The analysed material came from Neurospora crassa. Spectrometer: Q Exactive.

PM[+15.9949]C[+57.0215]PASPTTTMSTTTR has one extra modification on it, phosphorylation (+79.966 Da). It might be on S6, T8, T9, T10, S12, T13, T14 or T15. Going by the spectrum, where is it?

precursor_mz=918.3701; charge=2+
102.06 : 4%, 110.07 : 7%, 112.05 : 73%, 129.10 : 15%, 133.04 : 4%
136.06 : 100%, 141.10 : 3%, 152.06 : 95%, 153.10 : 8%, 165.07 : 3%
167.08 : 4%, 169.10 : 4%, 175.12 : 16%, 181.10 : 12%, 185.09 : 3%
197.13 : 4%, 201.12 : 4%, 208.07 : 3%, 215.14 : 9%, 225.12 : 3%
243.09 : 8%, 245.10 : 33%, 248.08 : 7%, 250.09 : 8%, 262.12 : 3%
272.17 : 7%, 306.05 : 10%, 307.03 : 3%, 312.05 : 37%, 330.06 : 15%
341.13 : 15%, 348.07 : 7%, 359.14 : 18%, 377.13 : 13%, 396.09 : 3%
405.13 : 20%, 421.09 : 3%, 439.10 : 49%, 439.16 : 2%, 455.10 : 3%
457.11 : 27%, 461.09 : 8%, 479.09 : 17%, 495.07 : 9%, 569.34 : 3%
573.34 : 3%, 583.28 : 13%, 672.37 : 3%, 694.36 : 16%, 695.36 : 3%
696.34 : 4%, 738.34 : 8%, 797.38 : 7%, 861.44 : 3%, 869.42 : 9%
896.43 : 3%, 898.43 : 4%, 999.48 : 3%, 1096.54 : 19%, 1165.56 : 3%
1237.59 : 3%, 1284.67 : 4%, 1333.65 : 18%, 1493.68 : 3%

S6 carries the modification: PM[+15.9949]C[+57.0215]PAS[+79.9663]PTTTMSTTTR. Compatible with y9 at 999.48 and y10 at 1096.54: S6. Not compatible: T8. The modification must be on S6, not on T9, to fit y8 at 898.43, y9 at 999.48 and y10 at 1096.54. The observation of y7 at 797.38, y8 at 898.43 and y10 at 1096.54 is consistent with S6 and inconsistent with T10.

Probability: 99%
Peak assignments:
| m/z | ion |
|---|---|
| 175.12 | y1 +R |
| 696.34 | y6 |
| 797.38 | y7 +T |
| 898.43 | y8 +T |
| 999.48 | y9 +T |
| 1096.54 | y10 +P |
| 245.10 | b2 +PM[+15.9949] |
| 405.13 | b3 +C[+57.0215] |
| 1165.56 | y11-H3PO4 |
| 583.28 | y11-H3PO4 2+ |
| 1333.65 | y13-H3PO4 |
| 1493.68 | y14-H3PO4 |
| 181.10 | b2-CH4SO |
| 341.13 | b3-CH4SO |
| 377.13 | a3 |
| 133.04 | imm C(cam) |